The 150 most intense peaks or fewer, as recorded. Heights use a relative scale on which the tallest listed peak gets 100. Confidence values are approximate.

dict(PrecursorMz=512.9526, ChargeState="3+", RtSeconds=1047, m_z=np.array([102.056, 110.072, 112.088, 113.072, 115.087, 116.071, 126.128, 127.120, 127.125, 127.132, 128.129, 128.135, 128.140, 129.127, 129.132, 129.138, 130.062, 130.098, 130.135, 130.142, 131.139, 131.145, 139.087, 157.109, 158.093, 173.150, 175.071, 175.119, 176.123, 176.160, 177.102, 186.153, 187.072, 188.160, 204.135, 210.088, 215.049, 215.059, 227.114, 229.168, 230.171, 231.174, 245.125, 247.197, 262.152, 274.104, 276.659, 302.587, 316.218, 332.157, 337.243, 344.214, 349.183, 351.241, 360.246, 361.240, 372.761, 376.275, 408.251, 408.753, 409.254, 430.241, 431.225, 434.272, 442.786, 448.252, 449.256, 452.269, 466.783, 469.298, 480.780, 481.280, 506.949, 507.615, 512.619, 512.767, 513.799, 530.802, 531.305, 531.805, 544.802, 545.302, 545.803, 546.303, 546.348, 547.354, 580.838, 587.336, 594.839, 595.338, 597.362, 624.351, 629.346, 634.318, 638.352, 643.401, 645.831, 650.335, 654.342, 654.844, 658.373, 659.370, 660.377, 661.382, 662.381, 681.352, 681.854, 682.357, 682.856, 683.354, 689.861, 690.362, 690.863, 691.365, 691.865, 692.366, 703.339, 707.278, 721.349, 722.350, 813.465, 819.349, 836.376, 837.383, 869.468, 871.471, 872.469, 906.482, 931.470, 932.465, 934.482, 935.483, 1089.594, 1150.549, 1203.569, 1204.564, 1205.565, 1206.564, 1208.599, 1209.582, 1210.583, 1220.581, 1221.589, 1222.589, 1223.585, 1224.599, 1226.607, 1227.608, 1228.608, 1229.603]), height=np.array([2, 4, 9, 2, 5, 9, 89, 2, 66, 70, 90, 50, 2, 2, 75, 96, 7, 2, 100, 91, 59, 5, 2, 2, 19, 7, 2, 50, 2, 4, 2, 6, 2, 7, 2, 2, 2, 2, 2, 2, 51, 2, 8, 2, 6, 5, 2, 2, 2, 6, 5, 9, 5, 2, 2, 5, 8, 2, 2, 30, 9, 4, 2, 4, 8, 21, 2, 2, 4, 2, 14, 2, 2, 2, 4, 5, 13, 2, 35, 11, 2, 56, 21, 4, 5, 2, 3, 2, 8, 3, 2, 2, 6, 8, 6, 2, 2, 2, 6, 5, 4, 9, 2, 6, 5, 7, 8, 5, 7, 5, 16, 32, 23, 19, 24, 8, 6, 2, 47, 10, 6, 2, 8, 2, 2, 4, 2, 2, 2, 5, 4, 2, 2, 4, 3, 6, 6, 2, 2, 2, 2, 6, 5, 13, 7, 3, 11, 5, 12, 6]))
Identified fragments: imm(E) (102.056), imm(R-NH3) (112.088), reporter ion (126.128), reporter ion (127.120), reporter ion (127.125), reporter ion (127.132), reporter ion (128.129), reporter ion (128.135), reporter ion (128.140), reporter ion (129.127), reporter ion (129.132), reporter ion (129.138), reporter ion (130.135), reporter ion (130.142), reporter ion (131.139), reporter ion (131.145), y1-H2O (157.109), y1-NH3 (158.093), internal SS (175.071), y1 (175.119), y1 isotope (176.123), internal GE (187.072), cleaved tag (230.171), cleaved tag isotope (231.174), y2-NH3 (245.125), y2 (262.152), internal SGE (274.104), a1 (316.218), y3-NH3 (332.157), b1 (344.214), y3 (349.183), b2(2+) (351.241), b3(2+) (408.753), b3(2+) isotope (409.254), y4-H2O (430.241), y4-NH3 (431.225), y4 (448.252), y4 isotope (449.256), b4(2+) (452.269), b5(2+) (480.780), b5(2+) isotope (481.280), parent-H2O(3+) (506.949), b6(2+) (545.302), b6(2+) isotope (545.803), b6(2+) 2nd isotope (546.303), b7(2+) (594.839), b7(2+) isotope (595.338), b8-H2O(2+) (629.346), y6 (634.318), b8(2+) (638.352), y7-H2O (703.339), y7 (721.349), y7 isotope (722.350), y8-NH3 (819.349), y8 (836.376), y8 isotope (837.383), b6 (1089.594)
Match: (tmt)-NK(tmt)DSGEVSSR
Assignment confidence: 0.99
Modified residues: a TMT 6/10/11-plex tag on the N-terminus and a TMT 6/10/11-plex tag on K2 | Molecular formula: C57[13C]8H111N17[15N]2O23 | Calculated monoisotopic mass: 1535.8309 Da | Intensity explained: 70%

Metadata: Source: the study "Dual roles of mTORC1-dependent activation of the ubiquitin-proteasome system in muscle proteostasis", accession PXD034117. The material is from Mus musculus. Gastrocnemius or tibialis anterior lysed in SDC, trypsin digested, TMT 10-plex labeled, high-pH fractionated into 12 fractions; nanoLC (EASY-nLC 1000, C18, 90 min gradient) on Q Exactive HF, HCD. Conditions of this sample: material: skeletal muscle. The protein sample was treated with trypsin for digestion. Data acquired on Q Exactive HF.